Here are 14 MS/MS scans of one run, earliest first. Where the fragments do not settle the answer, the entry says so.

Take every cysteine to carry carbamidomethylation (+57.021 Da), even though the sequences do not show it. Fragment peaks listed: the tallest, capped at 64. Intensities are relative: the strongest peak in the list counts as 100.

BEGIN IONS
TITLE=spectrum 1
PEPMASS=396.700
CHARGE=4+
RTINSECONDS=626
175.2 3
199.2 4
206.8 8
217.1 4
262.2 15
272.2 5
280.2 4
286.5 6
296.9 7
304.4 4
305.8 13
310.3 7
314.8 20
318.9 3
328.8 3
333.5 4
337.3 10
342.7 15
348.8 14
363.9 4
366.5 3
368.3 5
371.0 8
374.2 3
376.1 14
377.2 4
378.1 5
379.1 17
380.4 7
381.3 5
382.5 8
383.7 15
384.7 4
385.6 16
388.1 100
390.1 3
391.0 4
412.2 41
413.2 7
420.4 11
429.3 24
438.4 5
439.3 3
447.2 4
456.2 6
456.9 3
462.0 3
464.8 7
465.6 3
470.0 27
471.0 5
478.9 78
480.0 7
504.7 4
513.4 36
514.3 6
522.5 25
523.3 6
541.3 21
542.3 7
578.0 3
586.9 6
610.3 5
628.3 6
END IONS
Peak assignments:
478.9 → b8^2
412.2 → y4
513.4 → b9-18^2
522.5 → b9^2
429.3 → b7^2
541.3 → y5
314.8 → y6^2
385.6 → b6^2 or b10-18^3
348.8 → b9^3
420.4 → b7-18^2
337.3 → b5^2 or y3-18
413.2 → y4 isotope
542.3 → y5 isotope
628.3 → y6
272.2 → y2
175.2 → y1
Possible peptides:
1. NHRHQPSVSEGT(-h2o)PR (confidence 80%)
Neutral mass: 1582.771 Da

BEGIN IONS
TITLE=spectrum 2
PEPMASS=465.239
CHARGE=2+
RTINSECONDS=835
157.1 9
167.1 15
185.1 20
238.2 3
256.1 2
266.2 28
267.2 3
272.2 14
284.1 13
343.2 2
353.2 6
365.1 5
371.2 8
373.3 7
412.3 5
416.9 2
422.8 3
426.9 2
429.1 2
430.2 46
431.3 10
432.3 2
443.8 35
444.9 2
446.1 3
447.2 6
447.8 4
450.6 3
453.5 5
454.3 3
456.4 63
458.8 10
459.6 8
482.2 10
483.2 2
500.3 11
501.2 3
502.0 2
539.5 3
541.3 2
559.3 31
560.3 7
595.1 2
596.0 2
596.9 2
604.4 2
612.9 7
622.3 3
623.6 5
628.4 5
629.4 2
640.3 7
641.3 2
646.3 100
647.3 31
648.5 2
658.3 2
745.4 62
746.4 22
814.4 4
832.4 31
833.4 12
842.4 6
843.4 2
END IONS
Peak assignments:
646.3 → y6
456.4 → precursor-18^2
745.4 → y7
430.2 → y4
559.3 → y5
832.4 → y8
647.3 → y6 isotope
266.2 → b3-18
746.4 → y7 isotope
185.1 → b2
167.1 → b2-18
272.2 → y2
284.1 → b3
833.4 → y8 isotope
500.3 → b5
482.2 → b5-18
431.3 → y4 isotope
157.1 → a2
371.2 → b4
373.3 → y3
560.3 → y5 isotope
640.3 → b7-18
353.2 → b4-18
412.3 → y4-18
628.4 → y6-18
814.4 → y8-18
501.2 → b5 isotope
256.1 → a3
483.2 → b5-18 isotope
343.2 → a4
541.3 → y5-18
658.3 → b7
Possible peptides:
1. PSVSEGTPR (confidence 99%)
Mods: none | Elemental formula: C38H64N12O15 | Calculated monoisotopic mass: 928.4614 Da | Matched intensity: 80% | Bonds covered: 7 of 8 | Neutral mass: 928.463 Da

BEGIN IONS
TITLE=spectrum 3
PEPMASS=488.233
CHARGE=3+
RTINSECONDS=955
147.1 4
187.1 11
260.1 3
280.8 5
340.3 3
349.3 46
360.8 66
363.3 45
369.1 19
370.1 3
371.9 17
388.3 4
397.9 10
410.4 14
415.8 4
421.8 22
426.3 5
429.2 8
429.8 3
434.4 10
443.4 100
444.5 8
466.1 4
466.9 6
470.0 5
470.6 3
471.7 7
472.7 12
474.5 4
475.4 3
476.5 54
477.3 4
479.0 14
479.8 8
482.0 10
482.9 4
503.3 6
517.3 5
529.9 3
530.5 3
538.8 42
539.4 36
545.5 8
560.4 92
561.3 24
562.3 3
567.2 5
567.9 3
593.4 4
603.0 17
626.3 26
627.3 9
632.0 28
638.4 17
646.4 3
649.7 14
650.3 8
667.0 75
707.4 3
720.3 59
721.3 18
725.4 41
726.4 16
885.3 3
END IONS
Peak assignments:
443.4 → b8-18^2
560.4 → y5
360.8 → y6^2
720.3 → y6
363.3 → b7-18^2
632.0 → y11^2
626.3 → b6-18
561.3 → y5 isotope
421.8 → y11^3
369.1 → b4-18
721.3 → y6 isotope
410.4 → y7^2
649.7 → b12-18^2
627.3 → b6-18 isotope
503.3 → y4
280.8 → y5^2
388.3 → y3
147.1 → y1
370.1 → b4-18 isotope
260.1 → y2
885.3 → b8-18
Possible peptides:
1. EAGEKEVCGDQIK (confidence 99%)
Mods: only the fixed ones | Elemental formula: C59H99N17O24S | Calculated monoisotopic mass: 1461.6770 Da | Matched intensity: 50% | Bonds covered: 8 of 12 | Neutral mass: 1461.677 Da

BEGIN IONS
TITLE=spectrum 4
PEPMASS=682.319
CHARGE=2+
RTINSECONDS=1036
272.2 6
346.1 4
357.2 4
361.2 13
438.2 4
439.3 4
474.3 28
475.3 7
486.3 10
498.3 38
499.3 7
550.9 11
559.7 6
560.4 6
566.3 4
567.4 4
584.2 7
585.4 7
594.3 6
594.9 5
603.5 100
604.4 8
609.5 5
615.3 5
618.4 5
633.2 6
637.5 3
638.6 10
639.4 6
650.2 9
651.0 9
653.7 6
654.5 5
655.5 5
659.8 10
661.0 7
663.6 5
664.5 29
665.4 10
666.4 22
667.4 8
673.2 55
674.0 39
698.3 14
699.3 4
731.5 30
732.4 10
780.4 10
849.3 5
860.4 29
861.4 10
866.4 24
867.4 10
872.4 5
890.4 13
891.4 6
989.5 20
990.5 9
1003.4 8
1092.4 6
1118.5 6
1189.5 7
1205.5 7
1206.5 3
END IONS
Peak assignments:
603.5 → y5 or y10^2
673.2 → precursor-18^2
731.5 → y6
860.4 → y7
474.3 → y4
989.5 → y8
890.4 → b8
361.2 → y3
550.9 → y9-18^2
486.3 → b5-18 or y8-18^2
861.4 → y7 isotope
732.4 → y6 isotope
990.5 → y8 isotope
1003.4 → b9
475.3 → y4 isotope
1205.5 → y10
1189.5 → b11
1118.5 → y9
891.4 → b8 isotope
633.2 → b6
872.4 → b8-18
615.3 → b6-18
357.2 → b4-18
1206.5 → y10 isotope
Possible peptides:
1. SASEEEKELGER (confidence 99%)
Mods: none | Elemental formula: C54H90N16O25 | Calculated monoisotopic mass: 1362.6263 Da | Matched intensity: 51% | Bonds covered: 8 of 11 | Neutral mass: 1362.623 Da

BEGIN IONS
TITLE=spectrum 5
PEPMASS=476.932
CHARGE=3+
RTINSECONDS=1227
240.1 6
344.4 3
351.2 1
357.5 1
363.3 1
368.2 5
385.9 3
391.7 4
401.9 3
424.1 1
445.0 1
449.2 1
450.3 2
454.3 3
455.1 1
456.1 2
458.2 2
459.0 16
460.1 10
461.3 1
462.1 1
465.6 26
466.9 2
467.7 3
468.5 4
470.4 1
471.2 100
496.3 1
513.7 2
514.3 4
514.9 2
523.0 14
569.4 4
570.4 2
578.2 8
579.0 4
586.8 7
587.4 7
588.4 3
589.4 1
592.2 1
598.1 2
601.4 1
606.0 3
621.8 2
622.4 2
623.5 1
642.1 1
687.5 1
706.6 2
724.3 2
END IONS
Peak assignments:
459.0 → y8^2
523.0 → y9^2
578.2 → y10-18^2 or y10-17^2
586.8 → y10^2
240.1 → b2-17
368.2 → b3-17
401.9 → y7^2
Possible peptides:
1. QQQQNDVVKLTK (confidence 99%)
Mods: none | Elemental formula: C60H105N19O21 | Calculated monoisotopic mass: 1427.7732 Da | Matched intensity: 21% | Bonds covered: 4 of 11 | Neutral mass: 1427.774 Da

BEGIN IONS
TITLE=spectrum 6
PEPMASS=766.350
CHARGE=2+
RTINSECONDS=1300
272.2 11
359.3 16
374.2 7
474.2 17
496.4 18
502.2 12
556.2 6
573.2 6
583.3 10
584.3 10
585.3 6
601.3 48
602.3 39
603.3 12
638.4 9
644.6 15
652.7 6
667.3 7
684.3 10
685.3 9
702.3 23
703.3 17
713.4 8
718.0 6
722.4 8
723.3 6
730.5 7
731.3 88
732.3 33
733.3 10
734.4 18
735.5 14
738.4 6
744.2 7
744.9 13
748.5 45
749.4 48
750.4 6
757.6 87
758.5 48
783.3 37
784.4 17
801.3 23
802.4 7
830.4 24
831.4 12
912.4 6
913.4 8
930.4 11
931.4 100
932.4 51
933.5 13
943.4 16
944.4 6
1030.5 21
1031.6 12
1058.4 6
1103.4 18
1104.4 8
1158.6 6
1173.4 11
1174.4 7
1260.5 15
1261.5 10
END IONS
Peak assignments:
931.4 → y8
731.3 → y6
757.6 → precursor-18^2
932.4 → y8 isotope
601.3 → b5
783.3 → b7-18
732.3 → y6 isotope
830.4 → y7
702.3 → b6
801.3 → b7
1030.5 → y9
474.2 → y4
359.3 → y3
1260.5 → b11
644.6 → y11^2
502.2 → b4
831.4 → y7 isotope
1031.6 → y9 isotope
930.4 → b8
272.2 → y2
1173.4 → b10
584.3 → y5-18 or b5-17
684.3 → b6-18
1261.5 → b11 isotope
583.3 → b5-18
713.4 → y6-18
913.4 → b8-17 or y8-18
802.4 → b7 isotope
1174.4 → b10 isotope
374.2 → b3
1158.6 → y10
912.4 → b8-18
1058.4 → b9
573.2 → a5
Possible peptides:
1. DEEQVTVEQDSPR (confidence 99%)
Mods: none | Elemental formula: C61H98N18O28 | Calculated monoisotopic mass: 1530.6798 Da | Matched intensity: 63% | Bonds covered: 10 of 12 | Neutral mass: 1530.685 Da

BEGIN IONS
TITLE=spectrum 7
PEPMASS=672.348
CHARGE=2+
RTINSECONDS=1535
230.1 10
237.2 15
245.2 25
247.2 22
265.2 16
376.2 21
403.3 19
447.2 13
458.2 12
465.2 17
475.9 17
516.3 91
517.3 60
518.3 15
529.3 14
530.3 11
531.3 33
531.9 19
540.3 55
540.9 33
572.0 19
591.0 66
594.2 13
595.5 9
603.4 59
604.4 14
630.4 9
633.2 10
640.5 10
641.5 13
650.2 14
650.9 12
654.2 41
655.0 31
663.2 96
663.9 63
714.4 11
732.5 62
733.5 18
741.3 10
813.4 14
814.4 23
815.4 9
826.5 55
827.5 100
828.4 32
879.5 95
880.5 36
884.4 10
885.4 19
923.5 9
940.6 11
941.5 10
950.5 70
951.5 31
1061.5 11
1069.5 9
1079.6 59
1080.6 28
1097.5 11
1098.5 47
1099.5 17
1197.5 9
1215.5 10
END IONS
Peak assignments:
663.2 → precursor-18^2
879.5 → y7
516.3 → y4
950.5 → y8
591.0 → y10^2
732.5 → y6
603.4 → y5
1079.6 → y9
540.3 → y9^2
880.5 → y7 isotope
951.5 → y8 isotope
1080.6 → y9 isotope
247.2 → b2-18
376.2 → b3-18
403.3 → y3
733.5 → y6 isotope
475.9 → y8^2
465.2 → b4
265.2 → b2
237.2 → a2
604.4 → y5 isotope
447.2 → b4-18
594.2 → b5-18
714.4 → y6-18
1061.5 → y9-18
741.3 → b6
1197.5 → b10
1069.5 → b9
923.5 → b8-18
Possible peptides:
1. YTEAFESLQKK (confidence 99%)
Mods: none | Elemental formula: C61H94N14O20 | Calculated monoisotopic mass: 1342.6769 Da | Matched intensity: 54% | Bonds covered: 10 of 10 | Neutral mass: 1342.681 Da

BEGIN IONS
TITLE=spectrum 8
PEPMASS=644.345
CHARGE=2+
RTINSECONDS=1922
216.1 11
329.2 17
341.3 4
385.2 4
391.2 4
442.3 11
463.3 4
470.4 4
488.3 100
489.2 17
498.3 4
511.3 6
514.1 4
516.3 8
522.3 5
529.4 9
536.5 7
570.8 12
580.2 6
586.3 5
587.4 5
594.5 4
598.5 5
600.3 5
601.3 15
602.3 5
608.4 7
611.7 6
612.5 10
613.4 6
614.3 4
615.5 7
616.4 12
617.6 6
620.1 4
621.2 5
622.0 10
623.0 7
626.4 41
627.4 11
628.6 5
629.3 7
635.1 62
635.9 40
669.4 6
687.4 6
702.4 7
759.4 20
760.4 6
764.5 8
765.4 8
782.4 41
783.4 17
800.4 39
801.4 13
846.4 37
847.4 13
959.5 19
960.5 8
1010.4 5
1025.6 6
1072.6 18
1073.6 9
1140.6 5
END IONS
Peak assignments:
488.3 → y4
635.1 → precursor-18^2
782.4 → b8-18
800.4 → b8
846.4 → y8
759.4 → y7
959.5 → y9
1072.6 → y10
329.2 → b3
489.2 → y4 isotope
601.3 → y5
801.4 → b8 isotope
847.4 → y8 isotope
570.8 → b11^2
216.1 → b2
442.3 → b4
529.4 → b5
1073.6 → y10 isotope
960.5 → y9 isotope
702.4 → y6
760.4 → y7 isotope
1025.6 → b10
687.4 → b7
669.4 → b7-18
511.3 → b5-18
1140.6 → b11
602.3 → y5 isotope
586.3 → b6
391.2 → y3
Possible peptides:
1. SQLLSGTLPKDE (confidence 50%)
2. SQILSGTLPKDE (confidence 50%)
Leucine and isoleucine cannot be told apart here.
Neutral mass: 1286.675 Da

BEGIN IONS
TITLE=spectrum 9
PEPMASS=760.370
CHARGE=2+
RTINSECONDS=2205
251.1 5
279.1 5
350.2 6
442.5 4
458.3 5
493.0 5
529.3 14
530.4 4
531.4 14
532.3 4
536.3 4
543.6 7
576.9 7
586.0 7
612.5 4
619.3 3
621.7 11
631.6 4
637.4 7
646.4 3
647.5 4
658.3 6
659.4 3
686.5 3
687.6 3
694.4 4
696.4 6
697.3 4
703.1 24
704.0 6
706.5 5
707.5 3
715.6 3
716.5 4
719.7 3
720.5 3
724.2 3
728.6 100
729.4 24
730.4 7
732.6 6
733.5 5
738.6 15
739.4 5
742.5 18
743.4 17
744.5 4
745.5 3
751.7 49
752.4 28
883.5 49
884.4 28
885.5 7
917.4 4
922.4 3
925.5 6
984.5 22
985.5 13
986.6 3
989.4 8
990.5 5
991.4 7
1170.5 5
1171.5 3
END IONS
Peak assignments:
883.5 → y7
751.7 → precursor-18^2
884.4 → y7 isotope
703.1 → y11^2
984.5 → y8
529.3 → y4
985.5 → y8 isotope
621.7 → y10^2
637.4 → b5
991.4 → b8
350.2 → b3
658.3 → y5
458.3 → y3
251.1 → a2
279.1 → b2
1170.5 → y9
536.3 → b4
530.4 → y4 isotope
1171.5 → y9 isotope
659.4 → y5 isotope
619.3 → b5-18
Possible peptides:
1. DYAWTPKEAPWR (confidence 99%)
Mods: none | Elemental formula: C72H98N18O19 | Calculated monoisotopic mass: 1518.7256 Da | Matched intensity: 42% | Bonds covered: 8 of 11 | Neutral mass: 1518.725 Da

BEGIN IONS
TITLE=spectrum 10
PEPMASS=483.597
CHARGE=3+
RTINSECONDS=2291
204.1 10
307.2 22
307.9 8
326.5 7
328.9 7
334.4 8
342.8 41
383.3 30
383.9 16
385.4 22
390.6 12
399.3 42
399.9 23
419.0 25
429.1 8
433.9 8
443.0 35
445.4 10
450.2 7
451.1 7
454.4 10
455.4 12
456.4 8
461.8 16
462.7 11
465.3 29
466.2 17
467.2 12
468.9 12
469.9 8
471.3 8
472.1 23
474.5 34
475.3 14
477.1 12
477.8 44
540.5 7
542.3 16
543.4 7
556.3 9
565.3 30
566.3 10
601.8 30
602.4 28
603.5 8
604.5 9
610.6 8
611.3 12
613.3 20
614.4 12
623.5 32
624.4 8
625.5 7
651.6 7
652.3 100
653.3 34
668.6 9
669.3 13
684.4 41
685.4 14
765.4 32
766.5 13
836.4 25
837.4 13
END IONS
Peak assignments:
652.3 → y6
477.8 → precursor-18^3
399.3 → b8^2
684.4 → b7
342.8 → b7^2
443.0 → b9^2
653.3 → y6 isotope
623.5 → b12^2
765.4 → y7
565.3 → y5
383.3 → y7^2
419.0 → y8^2
836.4 → y8
307.2 → b6^2
613.3 → b6
542.3 → b5
685.4 → b7 isotope
766.5 → y7 isotope
837.4 → y8 isotope
204.1 → y2
566.3 → y5 isotope
454.4 → y9^2
429.1 → b4
433.9 → b9-18^2
543.4 → b5 isotope
450.2 → y4
Possible peptides:
1. KN(deam)GQLAAISDFVGK (confidence 98%)
Mods: deamidation on N2 | Elemental formula: C64H105N17O21 | Calculated monoisotopic mass: 1447.7671 Da | Matched intensity: 57% | Bonds covered: 8 of 13 | Neutral mass: 1447.769 Da

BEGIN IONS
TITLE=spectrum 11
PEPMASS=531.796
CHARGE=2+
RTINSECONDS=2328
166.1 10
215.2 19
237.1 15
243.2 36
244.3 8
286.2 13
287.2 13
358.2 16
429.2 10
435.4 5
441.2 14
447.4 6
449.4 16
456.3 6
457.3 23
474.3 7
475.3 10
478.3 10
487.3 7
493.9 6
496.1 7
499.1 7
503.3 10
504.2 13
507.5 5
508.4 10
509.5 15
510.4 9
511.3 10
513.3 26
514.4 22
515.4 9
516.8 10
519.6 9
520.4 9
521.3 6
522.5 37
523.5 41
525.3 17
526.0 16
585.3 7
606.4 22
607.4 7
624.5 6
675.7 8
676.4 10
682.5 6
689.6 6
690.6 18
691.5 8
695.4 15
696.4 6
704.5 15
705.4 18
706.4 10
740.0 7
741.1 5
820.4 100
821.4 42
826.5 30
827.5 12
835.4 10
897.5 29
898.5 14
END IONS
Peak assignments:
820.4 → y7
821.4 → y7 isotope
522.5 → precursor-18^2
243.2 → b2
826.5 → b7
897.5 → b8
457.3 → b4
606.4 → y5
215.2 → a2
705.4 → y6
358.2 → b3
237.1 → y2
898.5 → b8 isotope
827.5 → b7 isotope
166.1 → y1
429.2 → a4
706.4 → y6 isotope
478.3 → y4
475.3 → y8^2
607.4 → y5 isotope
585.3 → b5
Possible peptides:
1. LEDVKLQAF (confidence 99%)
Mods: none | Elemental formula: C49H79N11O15 | Calculated monoisotopic mass: 1061.5757 Da | Matched intensity: 50% | Bonds covered: 7 of 8 | Neutral mass: 1061.577 Da

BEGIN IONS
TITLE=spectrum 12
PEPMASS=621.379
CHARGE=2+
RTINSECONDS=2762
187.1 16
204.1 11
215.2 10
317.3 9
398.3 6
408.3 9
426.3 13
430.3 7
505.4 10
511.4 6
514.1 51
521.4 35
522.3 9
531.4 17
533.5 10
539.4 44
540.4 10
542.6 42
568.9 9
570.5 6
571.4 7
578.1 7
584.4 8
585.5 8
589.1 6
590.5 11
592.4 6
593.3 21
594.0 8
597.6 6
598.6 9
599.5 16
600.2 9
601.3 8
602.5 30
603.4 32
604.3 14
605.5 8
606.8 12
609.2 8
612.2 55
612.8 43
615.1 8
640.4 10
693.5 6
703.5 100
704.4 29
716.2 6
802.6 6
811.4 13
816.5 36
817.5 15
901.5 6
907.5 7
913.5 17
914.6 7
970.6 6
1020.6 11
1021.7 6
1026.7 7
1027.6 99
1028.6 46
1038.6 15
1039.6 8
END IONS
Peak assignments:
514.1 → y10^2
612.8 → precursor-18^2
816.5 → y8
817.5 → y8 isotope
426.3 → b4
317.3 → y3
408.3 → b4-18
1026.7 → y10
430.3 → y4
907.5 → b9-18
578.1 → y11^2
398.3 → a4
Possible peptides:
1. SQPLVSSIIVAK (confidence 90%)
Mods: none | Elemental formula: C56H100N14O17 | Calculated monoisotopic mass: 1240.7391 Da | Matched intensity: 19% | Bonds covered: 5 of 11 | Neutral mass: 1240.743 Da

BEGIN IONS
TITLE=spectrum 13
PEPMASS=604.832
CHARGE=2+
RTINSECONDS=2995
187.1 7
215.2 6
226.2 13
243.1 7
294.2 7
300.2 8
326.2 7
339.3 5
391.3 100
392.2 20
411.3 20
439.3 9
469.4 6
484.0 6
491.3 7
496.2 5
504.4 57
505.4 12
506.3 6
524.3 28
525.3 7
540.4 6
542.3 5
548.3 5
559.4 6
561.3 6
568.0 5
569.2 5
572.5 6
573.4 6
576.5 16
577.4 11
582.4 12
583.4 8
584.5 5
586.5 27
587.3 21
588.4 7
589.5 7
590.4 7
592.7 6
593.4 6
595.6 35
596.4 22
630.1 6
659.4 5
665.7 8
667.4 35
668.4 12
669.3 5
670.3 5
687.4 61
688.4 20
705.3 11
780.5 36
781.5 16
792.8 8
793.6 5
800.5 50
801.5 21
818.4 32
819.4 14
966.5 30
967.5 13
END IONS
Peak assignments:
391.3 → y3
687.4 → b6-18
504.4 → y4
800.5 → b7-18
780.5 → y6
667.4 → y5
595.6 → precursor-18^2
818.4 → b7
966.5 → y8
524.3 → b5-18
801.5 → b7-18 isotope
411.3 → b4-18
688.4 → b6-18 isotope
392.2 → y3 isotope
781.5 → y6 isotope
819.4 → b7 isotope
967.5 → y8 isotope
505.4 → y4 isotope
668.4 → y5 isotope
705.3 → b6
300.2 → b3
525.3 → b5-18 isotope
294.2 → y2
243.1 → b2
540.4 → y9^2
215.2 → a2
542.3 → b5
Possible peptides:
1. EIGELYLPKF (confidence 99%)
Mods: none | Elemental formula: C59H89N11O16 | Calculated monoisotopic mass: 1207.6489 Da | Matched intensity: 68% | Bonds covered: 8 of 9 | Neutral mass: 1207.649 Da

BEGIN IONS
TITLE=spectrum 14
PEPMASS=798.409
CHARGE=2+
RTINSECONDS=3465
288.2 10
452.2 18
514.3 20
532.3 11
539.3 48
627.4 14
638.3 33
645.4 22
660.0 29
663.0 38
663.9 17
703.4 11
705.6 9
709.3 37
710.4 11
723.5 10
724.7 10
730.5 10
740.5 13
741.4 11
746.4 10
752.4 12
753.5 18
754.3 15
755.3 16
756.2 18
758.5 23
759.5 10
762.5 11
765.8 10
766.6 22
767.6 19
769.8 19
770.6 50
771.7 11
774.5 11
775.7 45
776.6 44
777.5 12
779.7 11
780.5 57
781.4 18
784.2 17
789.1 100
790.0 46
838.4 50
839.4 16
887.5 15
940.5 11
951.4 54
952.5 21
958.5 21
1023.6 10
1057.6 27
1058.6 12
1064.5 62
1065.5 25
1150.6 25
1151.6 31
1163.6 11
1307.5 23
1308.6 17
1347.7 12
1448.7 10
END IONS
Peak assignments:
789.1 → precursor-18^2
1064.5 → y9
951.4 → y8
838.4 → y7
539.3 → y4
709.3 → y6
638.3 → y5
1057.6 → b10
1065.5 → y9 isotope
758.5 → b7
645.4 → b6
958.5 → b9
952.5 → y8 isotope
514.3 → b5-18
452.2 → y3
839.4 → y7 isotope
887.5 → b8
627.4 → b6-18
740.5 → b7-18
1058.6 → b10 isotope
940.5 → b9-18
1163.6 → y10
532.3 → b5
710.4 → y6 isotope
730.5 → a7
759.5 → b7 isotope
Possible peptides:
1. TPFSVIIEAVSNM(diox)R (confidence 85%)
Mods: dioxidation on M13 | Elemental formula: C69H114N18O23S | Calculated monoisotopic mass: 1594.8025 Da | Matched intensity: 48% | Bonds covered: 8 of 13 | Neutral mass: 1594.803 Da

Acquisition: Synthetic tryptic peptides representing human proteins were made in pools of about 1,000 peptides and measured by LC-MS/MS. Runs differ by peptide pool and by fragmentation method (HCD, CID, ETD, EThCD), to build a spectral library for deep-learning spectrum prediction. Which instrument and fragmentation? Orbitrap Fusion ETD and CID. Fragment m/z values are accurate only to about 0.5. The sample consists of synthetic peptides.